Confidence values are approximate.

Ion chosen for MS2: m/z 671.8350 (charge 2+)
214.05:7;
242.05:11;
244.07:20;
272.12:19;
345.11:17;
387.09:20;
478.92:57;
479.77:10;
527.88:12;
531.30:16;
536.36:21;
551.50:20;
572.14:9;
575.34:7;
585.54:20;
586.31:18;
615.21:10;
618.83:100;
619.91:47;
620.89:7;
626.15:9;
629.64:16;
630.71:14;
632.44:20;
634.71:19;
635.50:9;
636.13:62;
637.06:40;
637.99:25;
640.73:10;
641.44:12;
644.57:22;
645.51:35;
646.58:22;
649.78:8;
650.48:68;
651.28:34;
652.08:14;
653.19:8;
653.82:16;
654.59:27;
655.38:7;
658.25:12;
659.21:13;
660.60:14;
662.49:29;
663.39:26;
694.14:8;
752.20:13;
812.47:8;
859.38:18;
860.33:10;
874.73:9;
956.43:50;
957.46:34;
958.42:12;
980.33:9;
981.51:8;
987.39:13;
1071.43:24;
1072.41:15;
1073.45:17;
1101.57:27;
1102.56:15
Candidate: (+57.02)-DVDPGEHYIIK (prob. 45%) or D(+57.02)VDPGEHYIIK (prob. 35%) or another sequence or form (prob. 20%)
Measured neutral mass: 1341.655 Da
Ions assigned under the best match: 478.92 = y8++, 956.43 = y8, 957.46 = y8 isotope, 1071.43 = y9, 536.36 = y4 or y9++, 387.09 = b3, 244.07 = a2, 272.12 = b2, 859.38 = y7, 1072.41 = y9 isotope, 242.05 = y2-H2O, 860.33 = y7 isotope

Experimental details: Proteolysis was carried out with trypsin. Fragmentation | CID. Fragment tolerance: 0.5 m/z.